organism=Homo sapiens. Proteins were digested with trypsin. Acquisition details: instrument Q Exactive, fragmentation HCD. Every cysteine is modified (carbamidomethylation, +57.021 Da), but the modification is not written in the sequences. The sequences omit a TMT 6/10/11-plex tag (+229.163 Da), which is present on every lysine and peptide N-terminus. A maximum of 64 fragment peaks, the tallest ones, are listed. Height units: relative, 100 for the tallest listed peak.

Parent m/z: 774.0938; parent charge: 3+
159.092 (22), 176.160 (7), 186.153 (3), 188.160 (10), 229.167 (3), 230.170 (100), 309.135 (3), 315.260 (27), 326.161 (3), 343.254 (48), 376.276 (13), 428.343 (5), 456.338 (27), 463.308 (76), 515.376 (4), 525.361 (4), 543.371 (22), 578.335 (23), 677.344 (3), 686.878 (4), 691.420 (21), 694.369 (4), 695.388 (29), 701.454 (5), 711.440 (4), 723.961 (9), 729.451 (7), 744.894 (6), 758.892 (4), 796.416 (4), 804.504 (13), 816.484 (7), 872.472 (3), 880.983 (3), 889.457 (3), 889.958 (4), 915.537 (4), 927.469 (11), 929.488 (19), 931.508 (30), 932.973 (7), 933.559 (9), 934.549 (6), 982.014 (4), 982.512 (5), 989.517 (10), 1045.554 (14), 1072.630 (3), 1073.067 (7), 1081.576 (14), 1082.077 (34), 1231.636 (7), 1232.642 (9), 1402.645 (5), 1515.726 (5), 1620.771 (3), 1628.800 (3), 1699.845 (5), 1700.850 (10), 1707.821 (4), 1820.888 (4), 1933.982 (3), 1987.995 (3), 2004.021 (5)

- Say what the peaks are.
  376.276,y1
463.308,y2
578.335,y3
691.420,y4
804.504,y5
695.388,y9++
796.416,y11++
889.457,y12++
932.973,y13++
989.517,y14++
343.254,b1
456.338,b2
543.371,b3
729.451,b4
816.484,b5
931.508,b6
1045.554,b7
1231.636,b8
694.369,b9++
758.892,b10++
929.488,b13++
915.537,y6-H2O
1072.630,y7-NH3
686.878,y9-NH3++
525.361,b3-H2O
711.440,b4-H2O
315.260,a1
428.343,a2
515.376,a3
701.454,a4
159.092,Imm-W
230.170,cleaved tag
889.958,y12++ M+1
1232.642,b8 M+1

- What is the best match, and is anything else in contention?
  LLSWSDNWREILDSK - firm, 99%

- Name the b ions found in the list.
  b1, b2, b3, b4, b5, b6, b7, b8, b9, b10 and b13.